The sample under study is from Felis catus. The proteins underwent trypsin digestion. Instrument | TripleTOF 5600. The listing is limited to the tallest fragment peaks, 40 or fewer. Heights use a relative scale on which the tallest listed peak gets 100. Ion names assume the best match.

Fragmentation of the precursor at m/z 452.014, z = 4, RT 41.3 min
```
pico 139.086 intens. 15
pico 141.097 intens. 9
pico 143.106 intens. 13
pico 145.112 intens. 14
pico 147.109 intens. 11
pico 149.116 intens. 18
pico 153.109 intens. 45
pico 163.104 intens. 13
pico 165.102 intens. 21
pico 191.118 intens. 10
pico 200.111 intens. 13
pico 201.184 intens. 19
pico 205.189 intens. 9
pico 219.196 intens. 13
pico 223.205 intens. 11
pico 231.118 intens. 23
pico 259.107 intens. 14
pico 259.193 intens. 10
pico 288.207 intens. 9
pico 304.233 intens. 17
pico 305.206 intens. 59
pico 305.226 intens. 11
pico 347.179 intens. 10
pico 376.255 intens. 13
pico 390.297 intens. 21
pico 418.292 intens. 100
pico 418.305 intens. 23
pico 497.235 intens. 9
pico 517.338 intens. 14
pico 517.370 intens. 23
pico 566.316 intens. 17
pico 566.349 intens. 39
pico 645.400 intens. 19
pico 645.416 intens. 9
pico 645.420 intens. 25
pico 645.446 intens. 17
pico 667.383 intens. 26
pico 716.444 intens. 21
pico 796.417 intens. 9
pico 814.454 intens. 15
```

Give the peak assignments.
  566.349 y2
  667.383 y3
  814.454 y4
  418.292 b1
  517.370 b2
  645.420 b3
  716.444 b4
  390.297 a1

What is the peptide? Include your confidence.
1) [iTRAQ8plex]-LVQAFQFTDK[iTRAQ8plex]	0.99

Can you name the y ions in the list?
y2, y3 and y4.

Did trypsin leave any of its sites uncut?
No missed sites.